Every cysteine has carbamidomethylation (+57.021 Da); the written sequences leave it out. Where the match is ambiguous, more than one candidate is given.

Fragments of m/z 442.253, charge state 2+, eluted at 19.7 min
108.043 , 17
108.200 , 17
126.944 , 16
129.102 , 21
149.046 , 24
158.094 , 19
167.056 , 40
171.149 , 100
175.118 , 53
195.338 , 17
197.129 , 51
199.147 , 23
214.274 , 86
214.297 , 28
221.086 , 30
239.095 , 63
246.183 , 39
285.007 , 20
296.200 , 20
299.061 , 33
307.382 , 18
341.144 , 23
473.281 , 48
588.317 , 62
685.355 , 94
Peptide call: VVPDQLGR - 0.99
Modified residues: none | Share of listed intensity explained: 51% | Backbone bonds with an ion: 4 of 7 | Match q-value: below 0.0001 | Observed mass: 882.491 Da | Order not shown by the fragments: Q5-G7
Peak identities: a2 (171.149), y6 (685.355), y5 (588.317), y1 (175.118), int. VP (197.129), y4 (473.281), b2 (199.147), int. PDQ (341.144), b3 (296.200), y1-NH3 (158.094)

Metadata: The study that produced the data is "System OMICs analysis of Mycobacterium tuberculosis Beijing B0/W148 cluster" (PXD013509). Sample species: Mycobacterium tuberculosis. Sample details: material: cells; medium: Middlebrook 7H9 with OADC; extract: whole-cell lysate, in-gel trypsin digest. Cleavage enzyme: trypsin. Measurements were performed with Q Exactive as the instrument.